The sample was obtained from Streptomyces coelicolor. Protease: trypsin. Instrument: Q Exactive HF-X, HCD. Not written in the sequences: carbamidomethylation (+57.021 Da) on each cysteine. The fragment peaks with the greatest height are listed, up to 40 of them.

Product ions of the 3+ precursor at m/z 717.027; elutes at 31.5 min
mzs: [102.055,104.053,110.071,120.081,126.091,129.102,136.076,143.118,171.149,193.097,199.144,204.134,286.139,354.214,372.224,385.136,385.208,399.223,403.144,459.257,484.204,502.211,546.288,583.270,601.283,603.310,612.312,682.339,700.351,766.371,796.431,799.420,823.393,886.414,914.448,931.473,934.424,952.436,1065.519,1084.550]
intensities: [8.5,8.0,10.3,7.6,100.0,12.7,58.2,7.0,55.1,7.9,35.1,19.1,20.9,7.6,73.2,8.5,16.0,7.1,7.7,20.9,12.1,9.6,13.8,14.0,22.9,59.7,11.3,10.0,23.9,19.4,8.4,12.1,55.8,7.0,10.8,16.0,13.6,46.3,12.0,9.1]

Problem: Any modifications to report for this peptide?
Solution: Yes, as follows: acetylation on K10.

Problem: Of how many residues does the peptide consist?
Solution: Its length is 21 residues.

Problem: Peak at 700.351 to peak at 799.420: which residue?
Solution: The spacing of 99.069 matches valine (V), whose residue mass is 99.068.

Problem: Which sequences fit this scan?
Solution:
#1 VVEGTDVVDK[+42.0106]IEGYGSSPAGK, 99%

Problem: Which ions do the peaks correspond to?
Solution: 102.055 [Imm-E], 126.091 [Imm-K(ac)-NH3], 129.102 [y1-H2O], 136.076 [Imm-Y], 143.118 [Imm-K(ac)], 171.149 [a2], 199.144 [b2], 204.134 [y2], 286.139 [int DK[+42.0106]], 354.214 [y4-H2O], 372.224 [y4], 385.208 [b4], 399.223 [int DK[+42.0106]I], 403.144 [int EGTD], 459.257 [y5], 546.288 [y6], 583.270 [b6-H2O], 601.283 [b6], 603.310 [y7], 682.339 [b7-H2O], 700.351 [b7], 766.371 [y8], 799.420 [b8], 823.393 [y9], 914.448 [b9], 934.424 [y10-H2O], 952.436 [y10], 1065.519 [y11], 1084.550 [b10]